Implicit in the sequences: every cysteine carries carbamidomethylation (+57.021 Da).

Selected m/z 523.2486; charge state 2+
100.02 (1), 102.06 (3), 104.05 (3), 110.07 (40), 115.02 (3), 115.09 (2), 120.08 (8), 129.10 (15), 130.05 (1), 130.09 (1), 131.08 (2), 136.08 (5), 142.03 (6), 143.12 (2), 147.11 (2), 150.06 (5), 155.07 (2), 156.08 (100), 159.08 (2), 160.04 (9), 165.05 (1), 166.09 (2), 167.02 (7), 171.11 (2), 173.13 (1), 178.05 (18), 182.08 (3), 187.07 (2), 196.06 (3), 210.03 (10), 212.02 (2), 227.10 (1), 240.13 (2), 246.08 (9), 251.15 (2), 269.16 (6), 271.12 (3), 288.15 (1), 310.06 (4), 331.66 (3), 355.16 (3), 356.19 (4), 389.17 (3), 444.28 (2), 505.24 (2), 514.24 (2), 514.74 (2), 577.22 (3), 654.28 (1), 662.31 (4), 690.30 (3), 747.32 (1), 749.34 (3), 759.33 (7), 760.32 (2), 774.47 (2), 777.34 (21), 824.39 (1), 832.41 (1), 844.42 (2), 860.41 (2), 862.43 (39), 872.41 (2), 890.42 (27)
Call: MRECISIH
ID confidence: fairly confident, 85%
Other contenders: MRECLSIH (doubtful, 15%)
Mods: only the fixed ones; Error: -1.7 ppm; Peptide ends: one end was not made by the enzyme; Residues the ladder does not order: M1-R2, E3-C4
What each peak is for the first candidate:
| m/z | ion |
|---|---|
| 156.08 | y1 |
| 110.07 | imm(H) |
| 862.43 | a7 |
| 890.42 | b7 |
| 777.34 | b6 |
| 759.33 | b6-H2O |
| 269.16 | y2 |
| 662.31 | a5 |
| 356.19 | y3 |
| 577.22 | b4 |
| 749.34 | a6 |
| 690.30 | b5 |
| 389.17 | b6^2+ |
| 104.05 | imm(M) |
| 271.12 | b2-NH3 |
| 102.06 | imm(E) |
| 251.15 | y2-H2O |
| 872.41 | b7-H2O |
| 514.24 | p-H2O^2+ |
| 514.74 | p-NH3^2+ |
| 288.15 | b2 |

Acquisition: Sample source (organism): Homo sapiens. Experimental condition: material: prefrontal cortex, sarkosyl-insoluble filament extract; clinical group: FTLD-TDP type C; extract: sarkosyl-insoluble, chymotrypsin digest; fraction: 1. Protease used: chymotrypsin. Acquisition details: instrument Q Exactive Plus, fragmentation HCD.